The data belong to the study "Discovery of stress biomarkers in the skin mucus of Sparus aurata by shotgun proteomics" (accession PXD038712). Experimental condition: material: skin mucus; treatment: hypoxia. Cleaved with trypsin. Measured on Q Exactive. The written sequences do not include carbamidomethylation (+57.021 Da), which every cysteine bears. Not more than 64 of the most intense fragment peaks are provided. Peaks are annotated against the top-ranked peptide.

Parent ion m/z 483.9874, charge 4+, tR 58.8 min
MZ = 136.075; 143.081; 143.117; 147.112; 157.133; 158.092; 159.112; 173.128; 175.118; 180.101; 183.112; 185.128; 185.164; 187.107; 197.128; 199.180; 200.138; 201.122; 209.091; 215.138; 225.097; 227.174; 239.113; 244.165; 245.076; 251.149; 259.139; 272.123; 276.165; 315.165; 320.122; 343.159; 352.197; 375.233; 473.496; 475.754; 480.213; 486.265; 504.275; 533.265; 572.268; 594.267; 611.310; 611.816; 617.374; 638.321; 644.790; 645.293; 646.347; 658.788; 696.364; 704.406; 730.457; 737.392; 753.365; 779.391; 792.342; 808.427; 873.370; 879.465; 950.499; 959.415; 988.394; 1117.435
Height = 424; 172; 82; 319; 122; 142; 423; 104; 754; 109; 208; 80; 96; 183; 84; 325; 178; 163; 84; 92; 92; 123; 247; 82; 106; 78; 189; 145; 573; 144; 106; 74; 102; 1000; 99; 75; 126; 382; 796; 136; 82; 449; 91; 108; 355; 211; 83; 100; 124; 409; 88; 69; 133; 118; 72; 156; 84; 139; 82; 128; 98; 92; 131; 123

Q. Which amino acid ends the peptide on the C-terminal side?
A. R = arginine.

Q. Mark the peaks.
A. [(375.233, "y3"), (504.275, "y4"), (175.118, "y1"), (276.165, "y2"), (594.267, "b10^2+"), (136.075, "Y immonium"), (658.788, "b11^2+"), (486.265, "y4-H2O"), (183.112, "b2-NH3"), (259.139, "y2-NH3"), (200.138, "b2"), (201.122, "int(VT)"), (315.165, "b3"), (158.092, "y1-NH3"), (480.213, "b8^2+"), (245.076, "int(DE)"), (173.128, "int(VT-CO)"), (225.097, "int(SH)"), (959.415, "b8"), (572.268, "b5"), (251.149, "int(HL)")]

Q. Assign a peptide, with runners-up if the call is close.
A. AKDEQYSHLDELEVTR (confidence 99%)

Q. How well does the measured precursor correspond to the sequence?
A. The error is -1.0 ppm relative to the theoretical m/z of 483.9879.

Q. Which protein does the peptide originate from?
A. Heat shock protein 4a (HSPA4, A0A671TS18), residues 717 to 732.

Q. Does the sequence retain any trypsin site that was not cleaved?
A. 1 (after K2).

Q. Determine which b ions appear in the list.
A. b2, b3, b5, b8, b10 and b11.